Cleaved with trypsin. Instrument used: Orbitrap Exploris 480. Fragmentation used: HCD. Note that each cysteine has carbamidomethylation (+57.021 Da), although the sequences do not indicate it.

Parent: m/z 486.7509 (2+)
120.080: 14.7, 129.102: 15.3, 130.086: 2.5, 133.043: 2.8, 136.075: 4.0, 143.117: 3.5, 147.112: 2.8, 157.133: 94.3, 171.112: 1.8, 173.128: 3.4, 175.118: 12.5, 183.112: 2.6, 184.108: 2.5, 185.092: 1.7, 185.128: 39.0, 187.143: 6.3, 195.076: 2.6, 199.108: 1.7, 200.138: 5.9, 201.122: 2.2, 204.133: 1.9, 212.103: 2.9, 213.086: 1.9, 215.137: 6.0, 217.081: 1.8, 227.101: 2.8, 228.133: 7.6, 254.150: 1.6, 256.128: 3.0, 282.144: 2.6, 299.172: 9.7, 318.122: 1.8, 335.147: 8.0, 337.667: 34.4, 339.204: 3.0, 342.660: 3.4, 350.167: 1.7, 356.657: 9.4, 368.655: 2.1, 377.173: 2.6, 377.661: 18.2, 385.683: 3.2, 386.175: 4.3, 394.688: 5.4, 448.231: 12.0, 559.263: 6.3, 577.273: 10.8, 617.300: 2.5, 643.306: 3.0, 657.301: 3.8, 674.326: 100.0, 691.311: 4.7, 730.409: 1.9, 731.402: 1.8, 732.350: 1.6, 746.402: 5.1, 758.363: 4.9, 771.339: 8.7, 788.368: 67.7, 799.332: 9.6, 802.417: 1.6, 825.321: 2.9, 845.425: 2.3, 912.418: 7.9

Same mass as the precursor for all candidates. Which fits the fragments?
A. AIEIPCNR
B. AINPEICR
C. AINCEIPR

The answer is B. The number of matched b and y ions is 4 for A, 10 for B and 7 for C.

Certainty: high, 99%
Peak identities: 133.043 (imm(C(cam))); 157.133 (a2); 175.118 (y1); 184.108 (internal NP-CO); 185.128 (b2); 199.108 (internal PE-CO); 200.138 (internal IN-CO); 212.103 (internal NP); 227.101 (internal PE); 228.133 (internal IN); 282.144 (b3-NH3); 299.172 (b3); 318.122 (y2-NH3); 335.147 (y2); 337.667 (y5++); 385.683 (y6-H2O++); 386.175 (y6-NH3++); 394.688 (y6++); 448.231 (y3); 559.263 (y4-H2O); 577.273 (y4); 657.301 (y5-NH3); 674.326 (y5); 771.339 (y6-NH3); 788.368 (y6)